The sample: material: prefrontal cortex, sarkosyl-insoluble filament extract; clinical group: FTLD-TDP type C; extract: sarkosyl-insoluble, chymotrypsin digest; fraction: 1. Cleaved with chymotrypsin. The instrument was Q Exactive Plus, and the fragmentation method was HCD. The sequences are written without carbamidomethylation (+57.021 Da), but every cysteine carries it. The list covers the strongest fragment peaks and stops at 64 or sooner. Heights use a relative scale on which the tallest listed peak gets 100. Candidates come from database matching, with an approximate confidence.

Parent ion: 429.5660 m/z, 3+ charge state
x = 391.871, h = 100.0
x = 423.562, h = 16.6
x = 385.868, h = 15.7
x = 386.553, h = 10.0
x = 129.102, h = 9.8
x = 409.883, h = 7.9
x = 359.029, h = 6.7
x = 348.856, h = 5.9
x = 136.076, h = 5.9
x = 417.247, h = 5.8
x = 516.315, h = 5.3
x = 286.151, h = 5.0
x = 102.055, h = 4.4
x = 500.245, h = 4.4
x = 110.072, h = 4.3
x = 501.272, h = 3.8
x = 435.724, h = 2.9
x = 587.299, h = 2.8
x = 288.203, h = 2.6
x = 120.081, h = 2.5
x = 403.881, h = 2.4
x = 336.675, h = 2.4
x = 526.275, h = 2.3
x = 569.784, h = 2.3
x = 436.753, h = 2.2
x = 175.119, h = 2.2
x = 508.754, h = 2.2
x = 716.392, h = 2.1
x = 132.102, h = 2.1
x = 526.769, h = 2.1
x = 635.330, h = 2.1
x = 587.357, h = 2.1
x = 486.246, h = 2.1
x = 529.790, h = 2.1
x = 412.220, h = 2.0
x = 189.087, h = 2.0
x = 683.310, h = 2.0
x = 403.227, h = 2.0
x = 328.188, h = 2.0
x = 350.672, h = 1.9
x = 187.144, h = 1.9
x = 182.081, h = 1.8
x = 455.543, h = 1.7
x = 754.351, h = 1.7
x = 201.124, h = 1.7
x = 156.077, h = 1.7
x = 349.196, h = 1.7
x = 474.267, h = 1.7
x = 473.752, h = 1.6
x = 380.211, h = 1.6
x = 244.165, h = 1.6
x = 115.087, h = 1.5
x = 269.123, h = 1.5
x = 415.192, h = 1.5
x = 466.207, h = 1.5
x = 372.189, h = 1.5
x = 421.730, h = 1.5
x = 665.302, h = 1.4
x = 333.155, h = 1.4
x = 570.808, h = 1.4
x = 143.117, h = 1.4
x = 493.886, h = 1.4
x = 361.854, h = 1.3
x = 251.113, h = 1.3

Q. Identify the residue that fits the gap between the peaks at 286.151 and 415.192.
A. A gap of 129.041 fits glutamate (E), residue mass 129.043.

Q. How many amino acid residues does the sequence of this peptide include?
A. The peptide has 10 residues.

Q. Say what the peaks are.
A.
y_1 +L	132.102
y_2 +R	288.203
y_3 +E	417.247
y_4 +V	516.315
y_5 +A	587.357
y_6 +E	716.392
y_7^2+ +R	436.753
y_8^2+ +E	501.272
y_9^3+ +R	386.553
b_2 +ER	286.151
b_3 +E	415.192
b_5^2+ +RE	350.672
b_7^2+ +AV	435.724
b_8^2+ +E	500.245
y_9-NH3^2+	570.808
b_2-NH3	269.123
b_5-NH3	683.310
b_6-NH3	754.351
b_9-NH3^2+	569.784
a_1	102.055
precursor-H2O^3+	423.562

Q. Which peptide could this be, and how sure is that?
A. EREREAVERL
Confidence: very high